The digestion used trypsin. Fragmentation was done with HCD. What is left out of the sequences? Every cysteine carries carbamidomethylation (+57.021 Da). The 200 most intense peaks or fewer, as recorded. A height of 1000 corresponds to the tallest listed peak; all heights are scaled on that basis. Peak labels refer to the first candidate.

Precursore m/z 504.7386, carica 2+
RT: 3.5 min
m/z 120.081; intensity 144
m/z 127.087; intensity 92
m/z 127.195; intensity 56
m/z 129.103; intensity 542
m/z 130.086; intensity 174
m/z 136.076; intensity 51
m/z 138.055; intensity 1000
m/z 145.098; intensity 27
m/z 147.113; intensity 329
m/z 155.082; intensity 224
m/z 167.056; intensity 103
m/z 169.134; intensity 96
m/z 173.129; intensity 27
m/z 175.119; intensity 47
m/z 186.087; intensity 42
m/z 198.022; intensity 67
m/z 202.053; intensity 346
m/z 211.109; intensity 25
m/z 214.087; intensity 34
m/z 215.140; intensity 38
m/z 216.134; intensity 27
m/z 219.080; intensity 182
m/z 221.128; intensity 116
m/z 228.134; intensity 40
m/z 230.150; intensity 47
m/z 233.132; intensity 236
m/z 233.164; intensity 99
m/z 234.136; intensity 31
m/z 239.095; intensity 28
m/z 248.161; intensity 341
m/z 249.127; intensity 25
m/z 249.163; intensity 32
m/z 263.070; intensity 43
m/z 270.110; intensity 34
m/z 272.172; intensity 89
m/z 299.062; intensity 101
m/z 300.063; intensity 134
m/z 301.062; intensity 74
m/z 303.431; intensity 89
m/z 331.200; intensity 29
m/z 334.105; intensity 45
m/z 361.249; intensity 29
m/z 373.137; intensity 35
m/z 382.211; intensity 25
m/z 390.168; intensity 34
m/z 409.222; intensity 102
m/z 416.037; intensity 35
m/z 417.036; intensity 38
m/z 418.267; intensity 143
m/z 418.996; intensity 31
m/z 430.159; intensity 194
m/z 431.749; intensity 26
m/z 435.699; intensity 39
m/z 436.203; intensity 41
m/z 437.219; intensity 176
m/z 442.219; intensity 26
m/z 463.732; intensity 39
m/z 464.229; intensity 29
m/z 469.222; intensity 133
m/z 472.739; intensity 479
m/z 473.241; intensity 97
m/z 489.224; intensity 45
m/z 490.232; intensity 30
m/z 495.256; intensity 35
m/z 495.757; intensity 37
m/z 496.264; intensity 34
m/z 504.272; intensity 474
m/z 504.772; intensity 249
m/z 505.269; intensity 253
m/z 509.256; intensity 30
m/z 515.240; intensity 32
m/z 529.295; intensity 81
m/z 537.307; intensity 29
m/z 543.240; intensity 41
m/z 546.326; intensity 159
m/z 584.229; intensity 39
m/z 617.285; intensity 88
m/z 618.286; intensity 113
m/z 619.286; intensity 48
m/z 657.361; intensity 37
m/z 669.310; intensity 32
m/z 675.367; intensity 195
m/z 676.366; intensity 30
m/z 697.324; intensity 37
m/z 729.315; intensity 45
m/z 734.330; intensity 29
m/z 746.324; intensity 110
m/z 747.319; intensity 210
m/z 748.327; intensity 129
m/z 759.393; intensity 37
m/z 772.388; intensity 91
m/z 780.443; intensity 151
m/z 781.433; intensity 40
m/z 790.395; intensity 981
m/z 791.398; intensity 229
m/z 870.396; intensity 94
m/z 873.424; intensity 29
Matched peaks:
129.10  y1-H2O
130.09  y1-NH3
147.11  y1
155.08  b2-CH4SO
219.08  b2
230.15  y2-H2O
248.16  y2
249.16  y2 M+1
270.11  b3-CH4SO
334.11  b3
361.25  y3
373.14  int DEQ
418.27  y4
430.16  int DEQG
437.22  y8-CH4SO++
469.22  y8++
472.74  precursor-CH4SO++
473.24  precursor-CH4SO++ M+1
529.30  y5-NH3
546.33  y5
584.23  b6-CH4SO
657.36  y6-H2O
675.37  y6
676.37  y6 M+1
772.39  y7-H2O
790.40  y7
791.40  y7 M+1
Match: AM(+15.99)DEQGITK
Match probability: 99%
Bond coverage: 8 of 8
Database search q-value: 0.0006
Precursor neutral mass: 1007.463 Da